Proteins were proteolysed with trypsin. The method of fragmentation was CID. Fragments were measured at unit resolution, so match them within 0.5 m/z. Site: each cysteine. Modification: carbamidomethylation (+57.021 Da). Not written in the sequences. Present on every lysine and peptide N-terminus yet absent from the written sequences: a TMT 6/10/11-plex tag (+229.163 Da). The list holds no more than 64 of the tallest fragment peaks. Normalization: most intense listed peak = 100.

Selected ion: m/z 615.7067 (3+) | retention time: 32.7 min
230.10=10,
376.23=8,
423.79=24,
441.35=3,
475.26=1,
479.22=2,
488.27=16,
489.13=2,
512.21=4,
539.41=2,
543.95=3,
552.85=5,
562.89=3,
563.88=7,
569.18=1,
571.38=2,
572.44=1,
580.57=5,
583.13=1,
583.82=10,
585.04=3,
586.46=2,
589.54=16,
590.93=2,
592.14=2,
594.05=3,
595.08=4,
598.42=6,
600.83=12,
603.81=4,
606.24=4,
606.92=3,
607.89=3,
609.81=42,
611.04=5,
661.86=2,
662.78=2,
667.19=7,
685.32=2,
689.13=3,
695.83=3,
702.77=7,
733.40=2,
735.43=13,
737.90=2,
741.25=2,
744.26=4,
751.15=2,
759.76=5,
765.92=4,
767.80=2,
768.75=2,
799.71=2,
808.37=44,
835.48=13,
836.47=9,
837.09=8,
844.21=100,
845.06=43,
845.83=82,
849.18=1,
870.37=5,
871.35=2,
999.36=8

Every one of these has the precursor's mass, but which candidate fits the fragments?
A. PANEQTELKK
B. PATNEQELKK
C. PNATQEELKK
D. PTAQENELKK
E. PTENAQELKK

Choice C (PNATQEELKK).

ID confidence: 99%
Ion assignments: 376.23 y1 | 423.79 y3 2+ | 441.35 b2 | 488.27 y4 2+ | 512.21 b3 | 552.85 y5 2+ | 609.81 parent-H2O 3+ | 702.77 y8 2+ | 733.40 y2 | 735.43 b9 2+ | 870.37 b6 | 871.35 b6 M+1 | 999.36 b7